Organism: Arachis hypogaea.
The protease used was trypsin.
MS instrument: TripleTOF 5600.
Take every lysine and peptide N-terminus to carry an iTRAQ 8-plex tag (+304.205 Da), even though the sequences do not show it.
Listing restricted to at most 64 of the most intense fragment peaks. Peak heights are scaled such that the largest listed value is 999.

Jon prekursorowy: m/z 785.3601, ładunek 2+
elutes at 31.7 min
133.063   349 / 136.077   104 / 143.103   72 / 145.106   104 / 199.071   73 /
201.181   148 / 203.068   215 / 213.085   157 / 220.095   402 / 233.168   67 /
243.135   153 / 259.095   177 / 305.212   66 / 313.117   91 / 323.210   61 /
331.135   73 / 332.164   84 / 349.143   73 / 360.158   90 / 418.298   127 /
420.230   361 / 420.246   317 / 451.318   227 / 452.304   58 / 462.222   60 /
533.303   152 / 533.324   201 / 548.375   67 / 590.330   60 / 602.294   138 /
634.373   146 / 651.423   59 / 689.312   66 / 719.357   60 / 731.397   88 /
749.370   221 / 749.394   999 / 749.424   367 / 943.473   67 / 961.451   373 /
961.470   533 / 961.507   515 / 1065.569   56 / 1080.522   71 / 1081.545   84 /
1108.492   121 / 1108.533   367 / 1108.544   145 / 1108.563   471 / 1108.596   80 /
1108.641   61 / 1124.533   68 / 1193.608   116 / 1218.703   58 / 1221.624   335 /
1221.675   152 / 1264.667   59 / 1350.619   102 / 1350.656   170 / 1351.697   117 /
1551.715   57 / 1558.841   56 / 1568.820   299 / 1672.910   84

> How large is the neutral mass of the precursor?
Result 1568.706 Da; calc: (m/z − 1.00728) × 2.

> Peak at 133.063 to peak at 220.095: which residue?
Taking the difference yields 87.032, in agreement with serine (S), residue mass 87.032.

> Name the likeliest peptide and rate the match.
DITDPDFLESN [99%]

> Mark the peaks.
y1	133.063
y2-NH3	203.068
y2	220.095
whole tag	305.212
internal PDF	360.158
b1	420.246
y4	462.222
b2	533.324
b3	634.373
internal PDFLES	689.312
b4-H2O	731.397
b4	749.394
b6-H2O	943.473
b6	961.470
b7	1108.544
b8	1221.624
b9	1350.656

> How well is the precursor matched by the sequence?
Compared with the calculated m/z (785.3829), the error amounts to -29.1 ppm.

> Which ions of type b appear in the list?
b1, b2, b3, b4, b6, b7, b8 and b9.